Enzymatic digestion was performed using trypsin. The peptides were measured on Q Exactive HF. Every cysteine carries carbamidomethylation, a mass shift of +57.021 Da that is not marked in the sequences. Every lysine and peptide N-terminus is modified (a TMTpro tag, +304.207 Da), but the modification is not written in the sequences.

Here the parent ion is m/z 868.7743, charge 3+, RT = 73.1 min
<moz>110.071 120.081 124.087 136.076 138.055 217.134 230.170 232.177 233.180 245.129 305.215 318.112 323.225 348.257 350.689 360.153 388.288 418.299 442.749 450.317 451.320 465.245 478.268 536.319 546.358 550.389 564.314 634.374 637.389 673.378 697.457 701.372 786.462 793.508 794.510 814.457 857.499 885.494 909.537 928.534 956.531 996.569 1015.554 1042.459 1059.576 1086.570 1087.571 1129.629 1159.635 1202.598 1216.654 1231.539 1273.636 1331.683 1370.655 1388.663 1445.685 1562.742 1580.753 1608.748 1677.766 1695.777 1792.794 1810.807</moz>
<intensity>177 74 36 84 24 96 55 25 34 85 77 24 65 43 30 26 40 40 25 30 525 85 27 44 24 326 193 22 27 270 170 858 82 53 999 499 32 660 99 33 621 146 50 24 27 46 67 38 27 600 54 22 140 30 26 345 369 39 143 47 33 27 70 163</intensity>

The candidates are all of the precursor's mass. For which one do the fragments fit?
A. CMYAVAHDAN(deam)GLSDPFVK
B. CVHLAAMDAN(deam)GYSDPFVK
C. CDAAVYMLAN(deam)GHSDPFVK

B, namely CVHLAAMDAN(deam)GYSDPFVK. Number of matched b and y ions: 10 for A, 23 for B and 10 for C.

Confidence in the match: confident, 99%
Assignments:
110.071,immonium H
120.081,immonium F
136.076,immonium Y
217.134,int. PF-CO
245.129,int. PF
305.215,whole tag
318.112,int. AMD
360.153,int. DPF
451.320,y1
465.245,b1
536.319,a2
550.389,y2
564.314,b2
673.378,a3
697.457,y3
701.372,b3
786.462,a4
794.510,y4
814.457,b4
857.499,a5
885.494,b5
909.537,y5
928.534,a6
956.531,b6
996.569,y6
1059.576,a7
1087.571,b7
1159.635,y7
1202.598,b8
1216.654,y8
1273.636,b9
1331.683,y9
1370.655,b10-H2O
1388.663,b10
1445.685,b11
1580.753,a12
1608.748,b12
1677.766,b13-H2O
1695.777,b13
1792.794,b14-H2O
1810.807,b14